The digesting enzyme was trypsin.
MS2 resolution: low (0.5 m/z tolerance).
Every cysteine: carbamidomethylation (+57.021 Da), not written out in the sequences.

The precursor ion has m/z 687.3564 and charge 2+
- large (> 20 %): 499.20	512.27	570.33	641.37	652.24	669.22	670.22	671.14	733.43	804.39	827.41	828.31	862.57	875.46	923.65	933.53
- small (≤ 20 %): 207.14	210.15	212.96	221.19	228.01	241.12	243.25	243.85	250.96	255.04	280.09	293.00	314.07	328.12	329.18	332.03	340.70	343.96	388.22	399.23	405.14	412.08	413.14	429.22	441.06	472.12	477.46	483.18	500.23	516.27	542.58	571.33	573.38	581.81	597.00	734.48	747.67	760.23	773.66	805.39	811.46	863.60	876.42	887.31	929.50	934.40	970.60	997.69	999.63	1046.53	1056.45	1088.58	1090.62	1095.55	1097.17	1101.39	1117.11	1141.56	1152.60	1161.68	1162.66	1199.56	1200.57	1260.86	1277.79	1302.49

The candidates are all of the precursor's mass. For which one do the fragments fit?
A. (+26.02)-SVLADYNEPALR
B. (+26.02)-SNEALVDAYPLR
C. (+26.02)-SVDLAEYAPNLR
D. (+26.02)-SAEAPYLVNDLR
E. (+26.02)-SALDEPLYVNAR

The answer is (+26.02)-SVDLAEYAPNLR, option C. The b and y ions that match come to 6 for A, 5 for B, 16 for C, 3 for D and 4 for E.

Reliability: high, 90%
Labelled peaks: 499.20: y4, 570.33: y5, 733.43: y6, 862.57: y7, 933.53: y8, 1046.53: y9, 1161.68: y10, 328.12: b3, 512.27: b5, 641.37: b6, 804.39: b7, 875.46: b8, 1199.56: b11, 500.23: y4 13C, 571.33: y5 13C, 734.48: y6 13C, 805.39: b7 13C, 863.60: y7 13C, 876.42: b8 13C, 934.40: y8 13C, 1162.66: y10 13C